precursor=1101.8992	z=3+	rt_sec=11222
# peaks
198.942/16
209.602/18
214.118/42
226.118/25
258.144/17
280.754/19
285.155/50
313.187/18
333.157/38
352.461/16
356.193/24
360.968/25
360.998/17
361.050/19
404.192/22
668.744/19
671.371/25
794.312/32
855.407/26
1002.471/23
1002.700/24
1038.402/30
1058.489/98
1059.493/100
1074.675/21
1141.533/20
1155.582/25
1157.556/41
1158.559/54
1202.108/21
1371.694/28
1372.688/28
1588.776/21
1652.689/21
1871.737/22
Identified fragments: none
Best match: unassigned

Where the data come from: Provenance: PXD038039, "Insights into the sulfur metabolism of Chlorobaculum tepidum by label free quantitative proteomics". Material from Chlorobaculum tepidum TLS was analysed. The sample: material: whole cell lysate; time: 40 hours post incubation. Cleavage enzyme: trypsin. Method used for fragmentation: HCD.